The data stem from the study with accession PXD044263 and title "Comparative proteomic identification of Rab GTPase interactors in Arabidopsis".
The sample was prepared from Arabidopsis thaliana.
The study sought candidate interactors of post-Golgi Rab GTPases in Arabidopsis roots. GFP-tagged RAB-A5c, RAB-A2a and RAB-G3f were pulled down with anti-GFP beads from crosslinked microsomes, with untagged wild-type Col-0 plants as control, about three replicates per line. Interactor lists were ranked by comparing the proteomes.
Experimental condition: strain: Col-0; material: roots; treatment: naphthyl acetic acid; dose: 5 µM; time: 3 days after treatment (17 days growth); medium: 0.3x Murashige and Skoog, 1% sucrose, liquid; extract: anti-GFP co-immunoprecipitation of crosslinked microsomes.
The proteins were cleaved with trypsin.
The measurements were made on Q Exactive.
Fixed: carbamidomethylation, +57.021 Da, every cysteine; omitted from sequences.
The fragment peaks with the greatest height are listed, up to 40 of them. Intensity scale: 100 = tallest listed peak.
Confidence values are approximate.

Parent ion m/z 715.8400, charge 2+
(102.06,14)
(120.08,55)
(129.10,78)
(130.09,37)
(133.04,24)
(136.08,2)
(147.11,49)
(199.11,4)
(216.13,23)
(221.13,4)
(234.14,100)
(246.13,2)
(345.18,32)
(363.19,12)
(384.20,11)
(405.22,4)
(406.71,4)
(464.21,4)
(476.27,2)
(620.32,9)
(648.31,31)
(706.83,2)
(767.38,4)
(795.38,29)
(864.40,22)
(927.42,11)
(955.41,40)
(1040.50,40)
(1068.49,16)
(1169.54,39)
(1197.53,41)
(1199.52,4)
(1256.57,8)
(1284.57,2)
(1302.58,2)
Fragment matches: E immonium at 102.06, F immonium at 120.08, y1-H2O+ at 129.10, y1-NH3+ at 130.09, C(cam) immonium at 133.04, y1+ at 147.11, y2-H2O+ at 216.13, a2+ at 221.13, y2+ at 234.14, y3-H2O+ at 345.18, y3+ at 363.19, b3+ at 405.22, y4+ at 476.27, a5+ at 620.32, b5+ at 648.31, precursor-H2O++ at 706.83, a6+ at 767.38, b6+ at 795.38, a7+ at 927.42, b7+ at 955.41, a8+ at 1040.50, b8+ at 1068.49, a9+ at 1169.54, b9+ at 1197.53, a10+ at 1256.57, b10+ at 1284.57
Putative IDs:
1) FTRNEFCLESK [almost certain]
Mods: only the fixed ones; Formula: C62H95N17O20S; Explained intensity: 93%; Bond coverage: 7 of 10; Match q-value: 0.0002; Measured neutral mass: 1429.665 Da; Order taken from the database: F1-R3, N4-E5